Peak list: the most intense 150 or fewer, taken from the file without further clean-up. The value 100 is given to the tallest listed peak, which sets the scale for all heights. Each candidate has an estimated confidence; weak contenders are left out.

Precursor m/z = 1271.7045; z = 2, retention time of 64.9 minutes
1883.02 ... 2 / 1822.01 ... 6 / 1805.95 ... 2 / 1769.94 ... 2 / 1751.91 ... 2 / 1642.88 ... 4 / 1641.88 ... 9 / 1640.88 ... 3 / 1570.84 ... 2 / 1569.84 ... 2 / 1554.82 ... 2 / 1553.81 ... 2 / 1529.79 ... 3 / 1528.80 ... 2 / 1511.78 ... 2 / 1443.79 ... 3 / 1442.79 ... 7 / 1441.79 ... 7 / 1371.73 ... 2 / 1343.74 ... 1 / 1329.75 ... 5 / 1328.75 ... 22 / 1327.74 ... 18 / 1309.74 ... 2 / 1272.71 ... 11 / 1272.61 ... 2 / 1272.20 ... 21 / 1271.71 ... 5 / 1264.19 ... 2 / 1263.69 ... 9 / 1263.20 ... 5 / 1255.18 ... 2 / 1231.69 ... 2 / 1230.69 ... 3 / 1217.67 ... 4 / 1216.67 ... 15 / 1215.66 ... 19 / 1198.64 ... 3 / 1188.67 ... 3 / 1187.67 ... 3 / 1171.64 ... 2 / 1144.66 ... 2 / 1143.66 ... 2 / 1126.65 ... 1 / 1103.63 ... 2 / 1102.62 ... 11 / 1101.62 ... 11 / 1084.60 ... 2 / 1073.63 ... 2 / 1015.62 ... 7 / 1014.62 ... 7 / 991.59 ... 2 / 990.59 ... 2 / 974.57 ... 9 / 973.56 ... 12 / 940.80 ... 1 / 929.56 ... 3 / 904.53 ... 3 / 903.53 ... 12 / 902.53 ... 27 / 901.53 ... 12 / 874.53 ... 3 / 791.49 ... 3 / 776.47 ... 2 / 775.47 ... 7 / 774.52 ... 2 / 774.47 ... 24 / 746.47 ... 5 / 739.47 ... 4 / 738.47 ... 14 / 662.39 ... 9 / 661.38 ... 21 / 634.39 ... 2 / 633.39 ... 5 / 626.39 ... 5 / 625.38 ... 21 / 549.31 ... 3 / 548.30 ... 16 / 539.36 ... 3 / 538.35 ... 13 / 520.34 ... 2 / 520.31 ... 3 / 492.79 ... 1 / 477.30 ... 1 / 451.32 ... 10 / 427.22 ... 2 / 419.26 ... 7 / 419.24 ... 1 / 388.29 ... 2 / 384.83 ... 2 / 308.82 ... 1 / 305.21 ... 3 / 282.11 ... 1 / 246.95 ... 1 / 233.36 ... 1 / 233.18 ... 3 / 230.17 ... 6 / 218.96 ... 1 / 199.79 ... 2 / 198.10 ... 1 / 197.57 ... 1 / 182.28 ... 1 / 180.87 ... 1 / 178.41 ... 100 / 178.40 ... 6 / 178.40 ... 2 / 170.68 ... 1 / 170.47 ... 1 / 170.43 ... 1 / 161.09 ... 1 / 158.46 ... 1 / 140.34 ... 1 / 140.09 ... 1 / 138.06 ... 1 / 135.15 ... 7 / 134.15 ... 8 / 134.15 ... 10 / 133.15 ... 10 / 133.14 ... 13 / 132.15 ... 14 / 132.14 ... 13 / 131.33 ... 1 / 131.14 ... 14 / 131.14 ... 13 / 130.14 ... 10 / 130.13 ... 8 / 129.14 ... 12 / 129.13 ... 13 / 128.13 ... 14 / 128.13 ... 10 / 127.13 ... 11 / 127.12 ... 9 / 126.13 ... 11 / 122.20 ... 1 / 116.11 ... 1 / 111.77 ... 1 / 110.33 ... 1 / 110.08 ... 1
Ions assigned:
* 451.32 = y(1)+ +K(tmtpro)
* 538.35 = y(2)+ +S
* 625.38 = y(3)+ +S
* 738.47 = y(4)+ +L
* 901.53 = y(5)+ +Y
* 1014.62 = y(6)+ +L
* 1143.66 = y(7)+ +E
* 1230.69 = y(8)+ +S
* 1327.74 = y(9)+ +P
* 1441.79 = y(10)+ +N
* 1569.84 = y(11)+ +Q
* 1640.88 = y(12)+ +A
* 419.26 = b(1)+ +(tmtpro)-N
* 548.30 = b(2)+ +E
* 661.38 = b(3)+ +L
* 774.47 = b(4)+ +L
* 902.53 = b(5)+ +Q
* 973.56 = b(6)+ +A
* 1101.62 = b(7)+ +Q
* 1215.66 = b(8)+ +N
* 1528.80 = b(11)+ +PSE
* 1641.88 = b(12)+ +L
* 520.34 = y(2)-H2O+
* 1309.74 = y(9)-H2O+
* 1751.91 = y(13)-NH3+
* 1084.60 = b(7)-NH3+
* 1198.64 = b(8)-NH3+
* 520.31 = a(2)+
* 633.39 = a(3)+
* 746.47 = a(4)+
* 874.53 = a(5)+
* 1073.63 = a(7)+
* 1187.67 = a(8)+
* 1263.20 = precursor-NH3++
* 1271.71 = precursor++
* 427.22 = internal PSEL
* 305.21 = tag ion
* 126.13 = reporter ion
* 127.12 = reporter ion
* 127.13 = reporter ion
* 128.13 = reporter ion
* 128.13 = reporter ion
* 129.13 = reporter ion
* 129.14 = reporter ion
* 130.13 = reporter ion
* 130.14 = reporter ion
* 131.14 = reporter ion
* 131.14 = reporter ion
* 132.14 = reporter ion
* 132.15 = reporter ion
* 133.14 = reporter ion
* 133.15 = reporter ion
* 134.15 = reporter ion
* 134.15 = reporter ion
* 135.15 = reporter ion
* 539.36 = y(2)+ M+1
* 549.31 = b(2)+ M+1
* 626.39 = y(3)+ M+1
* 634.39 = a(3)+ M+1
* 662.39 = b(3)+ M+1
* 739.47 = y(4)+ M+1
* 775.47 = b(4)+ M+1
* 776.47 = b(4)+ M+2
* 903.53 = b(5)+ M+1
* 904.53 = b(5)+ M+2
* 974.57 = b(6)+ M+1
* 1015.62 = y(6)+ M+1
* 1102.62 = b(7)+ M+1
* 1103.63 = b(7)+ M+2
* 1144.66 = y(7)+ M+1
* 1188.67 = a(8)+ M+1
* 1216.67 = b(8)+ M+1
* 1217.67 = b(8)+ M+2
* 1231.69 = y(8)+ M+1
* 1263.69 = precursor-NH3++ M+1
* 1264.19 = precursor-NH3++ M+2
* 1328.75 = y(9)+ M+1
* 1329.75 = y(9)+ M+2
* 1442.79 = y(10)+ M+1
* 1443.79 = y(10)+ M+2
* 1529.79 = b(11)+ M+1
* 1570.84 = y(11)+ M+1
* 1642.88 = b(12)+ M+1
Top candidate: (tmtpro)-NELLQAQNPSELYLSSK(tmtpro)
Chance of being right: 0.99
PTMs: a TMTpro tag on the N-terminus and a TMTpro tag on K17 | Elemental formula: C100[13C]14H186N24[15N]4O36 | Monoisotopic mass: 2541.3936 Da | Precursor error: +0.3 ppm | Intensity explained: 75% | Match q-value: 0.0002 | Protein: BAG family molecular chaperone regulator 5 (BAG5, Q9UL15) | Taxon: Homo sapiens | Precursor neutral mass: 2541.394 Da | Order taken from the database: none

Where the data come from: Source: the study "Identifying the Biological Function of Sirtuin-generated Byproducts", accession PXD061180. Material from Homo sapiens was analysed. Sample details: strain: HCT116; material: cell lysate; extract: soluble fraction after 48-58 °C heat gradient; multiplexed treatments: water control, O-acetyl-ADP-ribose, ADP-ribose, nicotinamide, NAD, AMP (1 mM each). The protease here was trypsin. Setup: Orbitrap Fusion Lumos, HCD.